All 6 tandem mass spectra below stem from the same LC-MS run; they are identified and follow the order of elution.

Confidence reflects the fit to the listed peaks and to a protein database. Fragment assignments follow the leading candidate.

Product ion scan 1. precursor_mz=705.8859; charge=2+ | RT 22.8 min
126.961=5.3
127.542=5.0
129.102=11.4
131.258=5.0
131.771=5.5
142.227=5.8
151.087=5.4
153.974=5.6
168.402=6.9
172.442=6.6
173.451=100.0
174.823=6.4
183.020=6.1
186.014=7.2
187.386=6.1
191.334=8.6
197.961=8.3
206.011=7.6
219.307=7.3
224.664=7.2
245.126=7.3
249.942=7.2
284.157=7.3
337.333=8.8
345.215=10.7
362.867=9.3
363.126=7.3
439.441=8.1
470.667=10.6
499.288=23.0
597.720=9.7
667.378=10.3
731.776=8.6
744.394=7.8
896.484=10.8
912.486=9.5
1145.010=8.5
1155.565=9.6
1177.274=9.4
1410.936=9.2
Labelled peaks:
mz,ion
345.215,y3
499.288,y5
667.378,y7
896.484,y10
744.394,b7
912.486,b9
129.102,y1-H2O
Candidate sequences:
  KKEEASAPAPGPTK, probability 90%

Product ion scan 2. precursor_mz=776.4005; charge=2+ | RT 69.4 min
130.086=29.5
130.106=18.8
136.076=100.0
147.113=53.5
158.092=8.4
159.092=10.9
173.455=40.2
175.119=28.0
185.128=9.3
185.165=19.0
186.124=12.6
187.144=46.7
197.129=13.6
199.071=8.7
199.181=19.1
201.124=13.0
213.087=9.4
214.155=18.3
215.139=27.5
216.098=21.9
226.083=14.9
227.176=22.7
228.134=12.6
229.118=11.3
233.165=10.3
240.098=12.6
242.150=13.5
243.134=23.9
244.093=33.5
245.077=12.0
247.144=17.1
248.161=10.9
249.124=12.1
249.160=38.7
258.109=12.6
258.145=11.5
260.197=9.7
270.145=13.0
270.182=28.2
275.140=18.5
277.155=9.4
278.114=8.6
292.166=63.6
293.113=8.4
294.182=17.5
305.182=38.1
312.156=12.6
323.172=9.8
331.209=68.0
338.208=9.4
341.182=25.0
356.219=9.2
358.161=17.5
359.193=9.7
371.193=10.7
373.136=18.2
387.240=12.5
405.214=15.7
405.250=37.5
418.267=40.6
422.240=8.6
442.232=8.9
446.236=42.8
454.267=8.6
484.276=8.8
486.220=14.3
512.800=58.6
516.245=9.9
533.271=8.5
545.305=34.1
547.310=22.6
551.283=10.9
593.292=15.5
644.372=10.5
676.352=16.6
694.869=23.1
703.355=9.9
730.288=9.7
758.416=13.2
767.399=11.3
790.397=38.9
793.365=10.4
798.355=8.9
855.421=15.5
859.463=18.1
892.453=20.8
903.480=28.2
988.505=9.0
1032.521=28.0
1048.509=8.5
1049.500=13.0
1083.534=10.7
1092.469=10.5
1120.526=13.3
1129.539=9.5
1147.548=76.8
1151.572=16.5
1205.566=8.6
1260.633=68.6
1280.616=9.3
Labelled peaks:
mz,ion
147.113,y1
248.161,y2
305.182,y3
418.267,y4
547.310,y5
676.352,y6
790.397,y7
903.480,y8
1032.521,y9
1147.548,y10
1260.633,y11
694.869,y12(2+)
292.166,b2
405.250,b3
130.086,y1-NH3
1129.539,y10-H2O
275.140,b2-NH3
387.240,b3-H2O
767.399,prec-H2O(2+)
358.161,internal IDE
373.136,internal NEE
486.220,internal EINE
136.076,Y immonium
Candidate sequences:
  YKIDEINEELGTK, probability 99%

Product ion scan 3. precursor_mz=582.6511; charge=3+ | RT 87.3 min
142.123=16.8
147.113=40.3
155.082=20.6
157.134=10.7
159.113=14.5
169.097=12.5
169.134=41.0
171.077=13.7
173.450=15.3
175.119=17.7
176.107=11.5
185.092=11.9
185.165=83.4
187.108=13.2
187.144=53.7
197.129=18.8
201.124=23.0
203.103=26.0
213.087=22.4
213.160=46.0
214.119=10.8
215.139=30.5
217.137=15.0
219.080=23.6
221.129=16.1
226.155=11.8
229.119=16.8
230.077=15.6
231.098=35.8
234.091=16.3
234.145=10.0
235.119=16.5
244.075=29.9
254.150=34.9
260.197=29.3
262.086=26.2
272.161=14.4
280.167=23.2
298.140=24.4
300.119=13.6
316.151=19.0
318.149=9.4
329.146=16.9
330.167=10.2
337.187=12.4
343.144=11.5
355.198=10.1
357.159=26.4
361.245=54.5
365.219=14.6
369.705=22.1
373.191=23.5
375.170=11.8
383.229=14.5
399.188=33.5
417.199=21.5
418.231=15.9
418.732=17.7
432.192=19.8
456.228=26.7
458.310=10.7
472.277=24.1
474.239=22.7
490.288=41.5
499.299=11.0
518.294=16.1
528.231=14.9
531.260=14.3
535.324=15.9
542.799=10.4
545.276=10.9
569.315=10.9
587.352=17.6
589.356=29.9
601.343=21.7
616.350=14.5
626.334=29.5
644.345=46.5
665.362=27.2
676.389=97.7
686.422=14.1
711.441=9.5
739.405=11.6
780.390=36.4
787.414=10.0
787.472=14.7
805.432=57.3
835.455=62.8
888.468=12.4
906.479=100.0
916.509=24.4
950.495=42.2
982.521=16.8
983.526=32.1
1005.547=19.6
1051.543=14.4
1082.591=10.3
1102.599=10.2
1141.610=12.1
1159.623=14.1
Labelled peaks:
mz,ion
147.113,y1
260.197,y2
361.245,y3
490.288,y4
589.356,y5
676.389,y6
805.432,y7
906.479,y8
1005.547,y9
1102.599,y10
1159.623,y11
213.160,b2
373.191,b3
474.239,b4
644.345,b6
472.277,y4-H2O
787.414,y7-H2O
888.468,y8-H2O
542.799,y10-H2O(2+)
1141.610,y11-H2O
456.228,b4-H2O
569.315,b5-H2O
626.334,b6-H2O
185.165,a2
616.350,a6
254.150,internal GPV
298.140,internal ESV-H2O
316.151,internal ESV
330.167,internal VTE
355.198,internal GPVT
357.159,internal C(cam)TI-H2O
375.170,internal C(cam)TI
417.199,internal VTES
432.192,internal C(cam)TIG
Candidate sequences:
  IVC(cam)TIGPVTESVETLK, probability 99%
Apparently also in the isolation window: LTGLDFGNLSK/2 at m/z 582.82, with b2 215.139, y2 234.145, b3 272.161, y5 518.294, y6 665.362, y7 780.390, y9 950.495, y10 1051.543

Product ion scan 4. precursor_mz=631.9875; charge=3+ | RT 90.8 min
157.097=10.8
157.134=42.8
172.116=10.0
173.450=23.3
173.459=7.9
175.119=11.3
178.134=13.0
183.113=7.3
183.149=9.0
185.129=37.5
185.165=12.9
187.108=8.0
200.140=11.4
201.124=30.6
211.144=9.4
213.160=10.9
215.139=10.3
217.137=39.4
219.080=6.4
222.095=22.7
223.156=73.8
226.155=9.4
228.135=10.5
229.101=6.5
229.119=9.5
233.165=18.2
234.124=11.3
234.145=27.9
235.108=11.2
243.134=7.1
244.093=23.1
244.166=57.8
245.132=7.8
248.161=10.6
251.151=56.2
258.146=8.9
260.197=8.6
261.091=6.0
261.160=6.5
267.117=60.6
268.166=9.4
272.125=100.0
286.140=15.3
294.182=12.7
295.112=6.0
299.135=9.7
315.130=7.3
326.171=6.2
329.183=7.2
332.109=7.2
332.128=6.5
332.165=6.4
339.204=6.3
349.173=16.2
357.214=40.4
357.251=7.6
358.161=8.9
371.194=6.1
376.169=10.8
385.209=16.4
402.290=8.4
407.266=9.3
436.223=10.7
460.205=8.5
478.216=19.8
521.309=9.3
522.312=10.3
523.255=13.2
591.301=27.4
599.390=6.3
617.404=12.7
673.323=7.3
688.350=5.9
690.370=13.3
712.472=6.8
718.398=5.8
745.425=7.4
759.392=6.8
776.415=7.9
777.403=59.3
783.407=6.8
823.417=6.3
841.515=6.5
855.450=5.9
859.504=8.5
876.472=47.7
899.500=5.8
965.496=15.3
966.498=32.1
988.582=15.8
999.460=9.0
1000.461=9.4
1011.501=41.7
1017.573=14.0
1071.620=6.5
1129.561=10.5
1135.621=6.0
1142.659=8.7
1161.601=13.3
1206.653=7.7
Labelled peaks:
mz,ion
244.166,y2
357.251,y3
599.390,y5
712.472,y6
841.515,y7
988.582,y8
1135.621,y9
1206.653,y10
185.129,b2
226.155,y2-H2O
1071.620,y9-CH4SO
1142.659,y10-CH4SO
157.134,a2
Candidate sequences:
  IAAGDMEAM(ox)FELNKLPK, probability 90%

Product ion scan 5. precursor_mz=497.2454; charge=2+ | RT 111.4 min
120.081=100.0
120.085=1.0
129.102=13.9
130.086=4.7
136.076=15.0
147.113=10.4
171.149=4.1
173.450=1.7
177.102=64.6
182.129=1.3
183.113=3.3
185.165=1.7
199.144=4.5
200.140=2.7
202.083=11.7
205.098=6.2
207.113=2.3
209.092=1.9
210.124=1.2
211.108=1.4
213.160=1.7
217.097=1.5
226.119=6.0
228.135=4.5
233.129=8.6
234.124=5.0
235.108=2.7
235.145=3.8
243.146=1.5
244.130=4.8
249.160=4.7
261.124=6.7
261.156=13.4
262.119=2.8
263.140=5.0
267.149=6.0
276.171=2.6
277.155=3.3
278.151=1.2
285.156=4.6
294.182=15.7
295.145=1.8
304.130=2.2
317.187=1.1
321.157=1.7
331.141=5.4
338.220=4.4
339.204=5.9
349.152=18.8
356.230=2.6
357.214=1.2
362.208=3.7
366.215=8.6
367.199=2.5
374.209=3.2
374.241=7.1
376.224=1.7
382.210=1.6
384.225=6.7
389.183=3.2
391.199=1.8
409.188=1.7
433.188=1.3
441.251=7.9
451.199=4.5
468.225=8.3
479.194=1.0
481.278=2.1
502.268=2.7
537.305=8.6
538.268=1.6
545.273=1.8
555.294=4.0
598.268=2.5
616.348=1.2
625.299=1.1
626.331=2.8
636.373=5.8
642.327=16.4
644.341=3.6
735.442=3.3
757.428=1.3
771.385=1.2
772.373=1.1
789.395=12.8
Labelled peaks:
mz,ion
147.113,y1
294.182,y2
441.251,y3
555.294,y4
278.151,y4(2+)
642.327,y5
789.395,y6
205.098,b2
129.102,y1-H2O
130.086,y1-NH3
276.171,y2-H2O
277.155,y2-NH3
538.268,y4-NH3
625.299,y5-NH3
771.385,y6-H2O
772.373,y6-NH3
177.102,a2
202.083,internal SN
207.113,internal FS-CO
217.097,internal FS-H2O
234.124,internal NF-CO
235.108,internal FS
262.119,internal NF
267.149,internal FF-CO
295.145,internal FF
331.141,internal FSN-H2O
349.152,internal FSN
409.188,internal NFF
120.081,F immonium
Candidate sequences:
  GFFSNFFK, probability 99%
Apparently also in the isolation window: QVGVPYIVVYLNK/3 at m/z 497.96, with b2 228.135, y2 261.156, b3 285.156, y3 374.241, b4 384.225, b5 481.278, y4 537.305, y5 636.373, b6 644.341, y6 735.442, b7 757.428

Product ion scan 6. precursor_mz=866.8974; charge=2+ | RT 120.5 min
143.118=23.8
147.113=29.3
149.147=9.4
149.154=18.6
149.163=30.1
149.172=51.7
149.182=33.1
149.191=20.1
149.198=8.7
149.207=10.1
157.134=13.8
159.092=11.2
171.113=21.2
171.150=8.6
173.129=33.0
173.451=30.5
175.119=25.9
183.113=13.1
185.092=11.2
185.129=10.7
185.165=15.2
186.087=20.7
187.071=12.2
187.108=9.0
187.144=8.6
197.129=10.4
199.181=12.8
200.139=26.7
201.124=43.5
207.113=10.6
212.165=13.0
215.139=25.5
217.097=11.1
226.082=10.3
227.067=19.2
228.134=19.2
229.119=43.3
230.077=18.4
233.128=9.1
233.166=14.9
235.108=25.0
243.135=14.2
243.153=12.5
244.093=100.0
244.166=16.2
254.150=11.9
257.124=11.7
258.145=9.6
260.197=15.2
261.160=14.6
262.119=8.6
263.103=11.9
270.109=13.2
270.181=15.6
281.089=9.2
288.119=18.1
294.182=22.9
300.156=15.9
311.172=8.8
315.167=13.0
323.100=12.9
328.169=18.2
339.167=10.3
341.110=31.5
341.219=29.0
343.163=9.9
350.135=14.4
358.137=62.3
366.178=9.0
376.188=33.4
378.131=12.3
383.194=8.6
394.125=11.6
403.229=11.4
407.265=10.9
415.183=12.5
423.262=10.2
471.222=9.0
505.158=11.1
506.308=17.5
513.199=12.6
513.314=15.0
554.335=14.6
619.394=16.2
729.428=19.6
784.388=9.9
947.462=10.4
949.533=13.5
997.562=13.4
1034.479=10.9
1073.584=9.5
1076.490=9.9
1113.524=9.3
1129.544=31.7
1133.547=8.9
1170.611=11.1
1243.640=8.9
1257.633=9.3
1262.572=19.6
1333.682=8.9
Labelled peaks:
mz,ion
147.113,y1
294.182,y2
407.265,y3
554.335,y4
784.388,y6
947.462,y7
1076.490,y8
1262.572,y9
244.093,b2
358.137,b3
471.222,b4
226.082,b2-H2O
227.067,b2-NH3
341.110,b3-NH3
376.188,internal DFI
378.131,internal DDF
394.125,internal YDD
159.092,W immonium
Candidate sequences:
  DQNIWEYDDFIFK, probability 99%

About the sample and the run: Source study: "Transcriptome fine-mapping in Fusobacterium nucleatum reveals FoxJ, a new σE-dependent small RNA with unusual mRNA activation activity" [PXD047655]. The sample material stems from Fusobacterium nucleatum subsp. nucleatum ATCC 23726. The sample: strain: ATCC 23726; material: cells; genome: NZ_CP028109.1. Protein cleavage by trypsin. Run on Orbitrap Fusion, fragmented with HCD.